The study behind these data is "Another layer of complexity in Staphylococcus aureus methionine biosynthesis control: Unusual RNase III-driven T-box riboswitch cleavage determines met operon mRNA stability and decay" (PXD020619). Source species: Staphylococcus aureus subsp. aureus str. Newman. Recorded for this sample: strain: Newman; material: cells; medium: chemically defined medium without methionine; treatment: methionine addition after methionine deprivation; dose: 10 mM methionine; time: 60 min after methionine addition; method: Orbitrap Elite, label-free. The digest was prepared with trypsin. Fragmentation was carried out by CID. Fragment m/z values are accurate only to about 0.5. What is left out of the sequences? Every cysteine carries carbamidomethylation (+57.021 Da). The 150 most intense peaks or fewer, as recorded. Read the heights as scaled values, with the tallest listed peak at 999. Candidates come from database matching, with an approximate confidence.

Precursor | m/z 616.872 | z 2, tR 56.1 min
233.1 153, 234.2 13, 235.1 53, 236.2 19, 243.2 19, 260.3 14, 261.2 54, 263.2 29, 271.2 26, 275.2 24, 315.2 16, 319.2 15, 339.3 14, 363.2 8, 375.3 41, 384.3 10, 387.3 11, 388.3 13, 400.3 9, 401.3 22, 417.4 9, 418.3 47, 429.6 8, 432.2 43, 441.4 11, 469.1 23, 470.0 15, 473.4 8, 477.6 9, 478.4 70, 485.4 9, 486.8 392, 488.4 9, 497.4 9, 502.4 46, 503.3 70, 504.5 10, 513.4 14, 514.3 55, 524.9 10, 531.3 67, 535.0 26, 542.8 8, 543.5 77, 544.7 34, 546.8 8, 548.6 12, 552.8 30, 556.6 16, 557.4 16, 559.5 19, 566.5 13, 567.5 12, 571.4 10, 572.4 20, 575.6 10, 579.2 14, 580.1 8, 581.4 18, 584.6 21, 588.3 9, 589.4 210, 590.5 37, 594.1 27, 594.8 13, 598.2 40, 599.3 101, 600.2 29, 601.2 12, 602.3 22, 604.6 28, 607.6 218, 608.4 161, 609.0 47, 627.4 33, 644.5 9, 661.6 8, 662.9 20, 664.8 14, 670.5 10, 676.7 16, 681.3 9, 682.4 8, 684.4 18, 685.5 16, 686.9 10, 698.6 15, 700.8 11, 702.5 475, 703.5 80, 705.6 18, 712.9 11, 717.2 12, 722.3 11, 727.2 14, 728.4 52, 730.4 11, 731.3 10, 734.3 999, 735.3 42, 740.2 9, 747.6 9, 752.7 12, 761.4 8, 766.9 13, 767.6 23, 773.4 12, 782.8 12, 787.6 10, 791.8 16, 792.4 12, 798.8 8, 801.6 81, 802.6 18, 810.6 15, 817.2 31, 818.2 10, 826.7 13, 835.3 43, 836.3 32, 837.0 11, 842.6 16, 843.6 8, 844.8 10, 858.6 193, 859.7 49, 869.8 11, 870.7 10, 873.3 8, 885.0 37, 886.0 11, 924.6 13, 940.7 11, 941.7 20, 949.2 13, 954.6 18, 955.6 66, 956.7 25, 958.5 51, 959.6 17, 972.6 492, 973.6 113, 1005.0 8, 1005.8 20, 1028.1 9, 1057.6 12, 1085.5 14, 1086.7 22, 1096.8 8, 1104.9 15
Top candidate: FINGVLSNIKK
Confidence: 99%
Cleavages seen: 9 of 10
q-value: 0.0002
Species: Staphylococcus aureus
Stretches of unproven order: N8-I9
Explained peaks:
- 233.1: a2
- 261.2: b2
- 275.2: y2
- 375.3: b3
- 401.3: y7++
- 486.8: y9++
- 502.4: y4
- 503.3: a5
- 514.3: b5-NH3
- 531.3: b5
- 543.5: y10++
- 572.4: y5-NH3
- 589.4: y5
- 590.5: y5 isotope
- 607.6: precursor-H2O++
- 627.4: b6-NH3
- 702.5: y6
- 703.5: y6 isotope
- 801.6: y7
- 802.6: y7 isotope
- 858.6: y8
- 859.7: y8 isotope
- 955.6: y9-NH3
- 956.7: y9-NH3 isotope
- 958.5: b9
- 959.6: b9 isotope
- 972.6: y9
- 973.6: y9 isotope
- 1086.7: b10